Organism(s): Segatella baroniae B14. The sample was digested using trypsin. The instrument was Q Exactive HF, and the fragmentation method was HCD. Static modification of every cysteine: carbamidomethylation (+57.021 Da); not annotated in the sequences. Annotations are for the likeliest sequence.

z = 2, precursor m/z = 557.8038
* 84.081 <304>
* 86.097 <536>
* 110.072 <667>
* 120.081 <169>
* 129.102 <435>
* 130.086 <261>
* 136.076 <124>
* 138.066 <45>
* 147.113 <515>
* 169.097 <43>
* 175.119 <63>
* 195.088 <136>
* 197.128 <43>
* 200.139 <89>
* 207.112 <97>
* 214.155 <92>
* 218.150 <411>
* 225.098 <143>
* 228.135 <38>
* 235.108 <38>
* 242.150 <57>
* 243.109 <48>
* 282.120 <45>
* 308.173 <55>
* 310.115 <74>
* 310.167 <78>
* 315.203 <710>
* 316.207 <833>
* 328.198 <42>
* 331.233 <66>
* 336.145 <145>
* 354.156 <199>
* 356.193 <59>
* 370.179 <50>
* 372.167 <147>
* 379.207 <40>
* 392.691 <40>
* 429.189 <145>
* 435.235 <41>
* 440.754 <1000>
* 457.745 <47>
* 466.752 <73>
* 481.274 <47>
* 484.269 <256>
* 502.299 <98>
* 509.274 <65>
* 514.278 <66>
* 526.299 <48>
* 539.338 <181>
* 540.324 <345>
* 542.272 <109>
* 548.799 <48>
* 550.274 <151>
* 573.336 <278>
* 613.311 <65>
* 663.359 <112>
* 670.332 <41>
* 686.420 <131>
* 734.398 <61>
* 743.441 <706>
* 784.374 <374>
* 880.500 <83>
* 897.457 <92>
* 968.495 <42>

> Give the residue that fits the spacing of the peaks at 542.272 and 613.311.
The gap comes to 71.039. The residue that fits is alanine (A), residue mass 71.037.

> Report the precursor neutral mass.
1113.593 Da, found by subtracting 1.00728 from the m/z and multiplying the difference by 2.

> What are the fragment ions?
y(1) +K 147.113; y(2) +A 218.150; y(3) +I 331.233; y(5) +GN 502.299; y(6) +A 573.336; y(7) +I 686.420; y(8) +G 743.441; y(9) +H 880.500; y(9) 2+ 440.754; y(10) 2+ +S 484.269; b(2) +FS 235.108; b(3) +H 372.167; b(4) +G 429.189; b(5) +I 542.272; b(6) +A 613.311; b(7) +G 670.332; b(8) +N 784.374; b(8) 2+ 392.691; b(9) +I 897.457; b(10) +A 968.495; y(1)-H2O 129.102; y(1)-NH3 130.086; y(2)-H2O 200.139; b(3)-H2O 354.156; a(2) 207.112; a(5) 514.278; precursor-H2O 2+ 548.799; internal HG 195.088; internal SH 225.098; internal NI 228.135; internal GIA 242.150; internal AGN 243.109; internal SHG 282.120; internal HGI 308.173; internal IAGN 356.193; internal HGIA 379.207; imm(K-NH3) 84.081; imm(L/I) 86.097; imm(H) 110.072; imm(F) 120.081

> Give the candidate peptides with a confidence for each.
* FSHGIAGNIAK: almost certain

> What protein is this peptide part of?
TonB-dependent receptor (PBR_1565, D8DU05), residues 731 to 741.